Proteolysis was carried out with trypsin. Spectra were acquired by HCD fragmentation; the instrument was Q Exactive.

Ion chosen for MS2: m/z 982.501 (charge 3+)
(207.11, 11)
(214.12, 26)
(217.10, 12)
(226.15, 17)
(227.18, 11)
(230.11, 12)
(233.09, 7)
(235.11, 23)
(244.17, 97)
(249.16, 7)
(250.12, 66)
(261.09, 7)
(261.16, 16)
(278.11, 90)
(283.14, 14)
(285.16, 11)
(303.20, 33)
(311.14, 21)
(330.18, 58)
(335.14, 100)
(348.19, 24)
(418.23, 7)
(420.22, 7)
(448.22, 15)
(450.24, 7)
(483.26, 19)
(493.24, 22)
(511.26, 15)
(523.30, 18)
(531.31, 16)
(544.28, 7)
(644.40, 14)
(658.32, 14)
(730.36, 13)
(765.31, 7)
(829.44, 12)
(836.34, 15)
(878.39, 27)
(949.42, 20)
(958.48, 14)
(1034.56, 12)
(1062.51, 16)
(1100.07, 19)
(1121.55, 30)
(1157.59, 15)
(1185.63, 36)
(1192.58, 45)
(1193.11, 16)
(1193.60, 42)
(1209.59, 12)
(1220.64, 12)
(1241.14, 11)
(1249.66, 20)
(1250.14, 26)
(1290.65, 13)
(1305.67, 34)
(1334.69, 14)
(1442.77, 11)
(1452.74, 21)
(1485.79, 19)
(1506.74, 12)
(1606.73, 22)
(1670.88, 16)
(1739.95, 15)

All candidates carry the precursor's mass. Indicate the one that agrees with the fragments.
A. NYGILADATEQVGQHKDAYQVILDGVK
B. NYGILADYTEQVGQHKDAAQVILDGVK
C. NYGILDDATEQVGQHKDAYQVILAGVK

A, that is, NYGILADATEQVGQHKDAYQVILDGVK. Matches (b and y ions) = 15 for A, 12 for B and 9 for C.

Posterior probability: 99%
Peak identities:
335.14 → b3
278.11 → b2
250.12 → a2
1193.60 → y22^2+i
303.20 → y3
1249.66 → y23^2
1100.07 → y20^2
1485.79 → y13
1670.88 → y15
1193.11 → y22^2
531.31 → y5
1157.59 → y21^2
448.22 → b4
1334.69 → y25^2
644.40 → y6
1220.64 → y11
285.16 → int(QVG)
1241.14 → y23-17^2
544.28 → b5-17
420.22 → a4
418.23 → y4
261.09 → b2-17